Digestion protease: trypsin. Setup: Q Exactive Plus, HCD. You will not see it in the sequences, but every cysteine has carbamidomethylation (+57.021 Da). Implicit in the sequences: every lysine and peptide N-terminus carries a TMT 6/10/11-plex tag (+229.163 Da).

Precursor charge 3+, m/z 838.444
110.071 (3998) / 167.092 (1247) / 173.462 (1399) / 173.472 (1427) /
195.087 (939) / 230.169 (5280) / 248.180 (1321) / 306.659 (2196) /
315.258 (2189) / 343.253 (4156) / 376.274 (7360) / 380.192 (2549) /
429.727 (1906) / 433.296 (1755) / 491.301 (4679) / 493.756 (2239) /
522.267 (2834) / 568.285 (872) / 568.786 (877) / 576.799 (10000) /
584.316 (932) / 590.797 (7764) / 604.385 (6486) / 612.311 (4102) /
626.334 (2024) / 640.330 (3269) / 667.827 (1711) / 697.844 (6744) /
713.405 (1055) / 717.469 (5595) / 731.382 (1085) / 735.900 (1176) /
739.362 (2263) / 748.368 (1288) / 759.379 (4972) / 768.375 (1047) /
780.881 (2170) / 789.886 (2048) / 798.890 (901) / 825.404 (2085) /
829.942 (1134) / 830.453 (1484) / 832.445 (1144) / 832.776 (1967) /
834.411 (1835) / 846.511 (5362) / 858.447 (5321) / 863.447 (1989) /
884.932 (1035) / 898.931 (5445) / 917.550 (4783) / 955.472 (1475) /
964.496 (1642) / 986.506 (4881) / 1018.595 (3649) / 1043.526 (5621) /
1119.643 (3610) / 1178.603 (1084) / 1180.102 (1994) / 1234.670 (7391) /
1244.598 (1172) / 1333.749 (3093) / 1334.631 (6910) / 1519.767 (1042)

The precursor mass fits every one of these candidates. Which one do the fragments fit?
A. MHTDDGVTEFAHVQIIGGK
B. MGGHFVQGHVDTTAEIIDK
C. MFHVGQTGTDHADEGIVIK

The answer is MGGHFVQGHVDTTAEIIDK, option B.

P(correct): 99%
Assigned peaks: [(110.07, "imm H"), (167.09, "internal-GH-CO"), (195.09, "internal-GH"), (230.17, "intact tag"), (306.66, "b4++"), (376.27, "y1"), (380.19, "b5++"), (429.73, "b6++"), (491.30, "y2"), (493.76, "b7++"), (522.27, "b8++"), (584.32, "a4"), (590.80, "b9++"), (604.39, "y3"), (612.31, "b4"), (640.33, "b10++"), (697.84, "b11++"), (717.47, "y4"), (731.38, "a5"), (735.90, "y11++"), (739.36, "b12-H2O++"), (748.37, "b12++"), (759.38, "b5"), (789.89, "b13-H2O++"), (798.89, "b13++"), (825.40, "b14-H2O++"), (830.45, "a6"), (832.45, "parent-H2O+++"), (832.78, "parent-H2O+++ iso1"), (834.41, "b14++"), (846.51, "y5"), (858.45, "b6"), (898.93, "b15++"), (917.55, "y6"), (955.47, "b16++"), (986.51, "b7"), (1018.60, "y7"), (1043.53, "b8"), (1119.64, "y8"), (1234.67, "y9"), (1333.75, "y10")]
Probably mixed in: IPGTDTPSMDGK [z=2] - y2 433.30, b5 713.41, y6 863.45, y7 964.50, b10 1244.60